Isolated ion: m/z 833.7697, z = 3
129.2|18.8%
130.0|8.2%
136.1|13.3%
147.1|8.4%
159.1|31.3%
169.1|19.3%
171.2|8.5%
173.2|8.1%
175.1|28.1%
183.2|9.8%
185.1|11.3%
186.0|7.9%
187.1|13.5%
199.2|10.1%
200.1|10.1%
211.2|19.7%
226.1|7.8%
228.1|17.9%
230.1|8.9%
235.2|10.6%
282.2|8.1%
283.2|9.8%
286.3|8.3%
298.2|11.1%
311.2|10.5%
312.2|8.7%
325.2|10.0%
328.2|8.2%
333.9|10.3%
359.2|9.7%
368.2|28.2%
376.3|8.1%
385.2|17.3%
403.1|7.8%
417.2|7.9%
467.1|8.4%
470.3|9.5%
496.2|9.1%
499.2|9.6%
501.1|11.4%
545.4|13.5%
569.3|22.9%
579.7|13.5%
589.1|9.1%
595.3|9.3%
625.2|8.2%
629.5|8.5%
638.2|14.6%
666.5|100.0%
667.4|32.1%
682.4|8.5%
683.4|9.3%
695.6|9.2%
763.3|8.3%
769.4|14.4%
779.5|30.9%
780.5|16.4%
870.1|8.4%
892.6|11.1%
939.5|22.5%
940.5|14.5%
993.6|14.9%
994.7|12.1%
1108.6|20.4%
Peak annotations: y1+ 175.1, y3+ 385.2, y5+ 569.3, y6+ 666.5, y6++ 333.9, y7+ 779.5, y8+ 892.6, y9+ 993.6, y10+ 1108.6, y13++ 683.4, b2+ 228.1, b3+ 325.2, b6+ 595.3, b6++ 298.2, b7+ 682.4, b8+ 769.4, b10-H3PO4+ 939.5, b10-H3PO4++ 470.3, y3-NH3+ or a4+ 368.2, y6+ isotope 667.4, y7+ isotope 780.5, b10-H3PO4+ isotope 940.5
Leading candidate: ARPAAQSSTS(ph)PASVDTLLPALPLR
P(correct): 0.80
Other contenders: ARPAAQSST(ph)SPASVDTLLPALPLR [0.10]
The doubt is over which residue is modified.
Species: Mus musculus; Measured neutral mass: 2498.287 Da

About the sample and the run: Sampled organism(s): Mus musculus. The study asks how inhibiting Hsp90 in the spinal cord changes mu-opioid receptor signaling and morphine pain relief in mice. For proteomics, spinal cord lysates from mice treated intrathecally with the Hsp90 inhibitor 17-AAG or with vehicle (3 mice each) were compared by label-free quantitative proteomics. Sample conditions: material: spinal cord lysate; extract: SDS-PAGE gel slice, in-gel trypsin digest. Instrument used: Orbitrap Fusion Lumos. Fragment tolerance: 0.5 m/z.